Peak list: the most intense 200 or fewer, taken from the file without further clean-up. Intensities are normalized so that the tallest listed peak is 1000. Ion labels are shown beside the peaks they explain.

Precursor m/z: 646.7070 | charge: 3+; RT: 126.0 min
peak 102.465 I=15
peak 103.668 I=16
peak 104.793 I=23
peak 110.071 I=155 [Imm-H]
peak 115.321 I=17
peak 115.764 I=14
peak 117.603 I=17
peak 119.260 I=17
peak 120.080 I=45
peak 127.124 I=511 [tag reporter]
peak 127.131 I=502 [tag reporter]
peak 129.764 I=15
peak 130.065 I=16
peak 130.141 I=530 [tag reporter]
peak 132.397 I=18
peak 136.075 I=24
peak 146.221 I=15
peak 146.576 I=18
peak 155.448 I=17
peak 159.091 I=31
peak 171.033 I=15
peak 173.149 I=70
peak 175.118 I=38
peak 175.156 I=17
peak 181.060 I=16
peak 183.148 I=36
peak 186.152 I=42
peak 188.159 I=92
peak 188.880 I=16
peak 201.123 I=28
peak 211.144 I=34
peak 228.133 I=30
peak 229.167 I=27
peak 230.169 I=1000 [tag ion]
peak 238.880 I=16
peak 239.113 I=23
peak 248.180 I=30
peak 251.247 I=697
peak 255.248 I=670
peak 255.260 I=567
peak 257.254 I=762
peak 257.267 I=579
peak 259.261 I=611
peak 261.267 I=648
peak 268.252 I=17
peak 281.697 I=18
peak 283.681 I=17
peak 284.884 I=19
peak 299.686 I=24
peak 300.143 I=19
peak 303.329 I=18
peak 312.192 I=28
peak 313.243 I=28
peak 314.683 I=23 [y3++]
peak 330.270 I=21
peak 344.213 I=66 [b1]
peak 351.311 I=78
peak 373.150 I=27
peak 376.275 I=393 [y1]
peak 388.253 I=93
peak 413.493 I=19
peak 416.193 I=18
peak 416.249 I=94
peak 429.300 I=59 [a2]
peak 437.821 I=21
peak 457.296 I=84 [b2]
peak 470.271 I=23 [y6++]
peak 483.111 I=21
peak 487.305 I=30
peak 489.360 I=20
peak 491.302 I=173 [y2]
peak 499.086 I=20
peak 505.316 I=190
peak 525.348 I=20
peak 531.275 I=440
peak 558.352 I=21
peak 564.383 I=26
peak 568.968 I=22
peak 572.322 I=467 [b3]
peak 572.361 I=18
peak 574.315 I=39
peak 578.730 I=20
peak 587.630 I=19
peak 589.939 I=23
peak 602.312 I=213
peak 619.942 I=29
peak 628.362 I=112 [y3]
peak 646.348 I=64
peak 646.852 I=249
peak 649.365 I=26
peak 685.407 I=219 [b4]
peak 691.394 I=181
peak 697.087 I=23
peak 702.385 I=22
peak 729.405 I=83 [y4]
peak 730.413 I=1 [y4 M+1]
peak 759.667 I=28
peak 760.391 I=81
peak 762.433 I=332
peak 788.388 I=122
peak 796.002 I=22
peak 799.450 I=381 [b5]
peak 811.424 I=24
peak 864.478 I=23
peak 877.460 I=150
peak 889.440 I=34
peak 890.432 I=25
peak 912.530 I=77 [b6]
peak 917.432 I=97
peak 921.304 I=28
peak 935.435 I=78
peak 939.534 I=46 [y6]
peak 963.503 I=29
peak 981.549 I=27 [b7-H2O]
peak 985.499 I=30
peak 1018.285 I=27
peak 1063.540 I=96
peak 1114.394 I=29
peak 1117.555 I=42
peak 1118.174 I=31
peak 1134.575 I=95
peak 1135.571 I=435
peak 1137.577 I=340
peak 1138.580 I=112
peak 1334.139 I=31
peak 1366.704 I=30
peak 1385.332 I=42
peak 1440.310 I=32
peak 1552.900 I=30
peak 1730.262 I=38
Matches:
1) [TMT6plex]-NIDINLSPLTHDK[TMT6plex]	0.99
Theoretical neutral mass: 1937.0988 Da
Precursor mass error: +0.2 ppm
Matched intensity: 33%
Backbone bonds with an ion: 11 of 12
Source protein: Insulin-like growth factor 2 receptor (MGAL_10B031949, A0A8B6CYI6)
Position in protein: 307-319
Protein's organism: Mytilus galloprovincialis
Observed mass: 1937.099 Da
Stretches of unproven order: P8-L9

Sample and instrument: The sample analysed here came from Mytilus galloprovincialis. Sample conditions: material: oocytes; multiplexed conditions: seawater control, DMSO 1.5 M, ethylene glycol 1.5 M, each cryoprotectant with flash freezing or monitored slow freezing; fraction: 5. For digestion, trypsin was used. MS/MS acquired on LTQ Orbitrap Elite.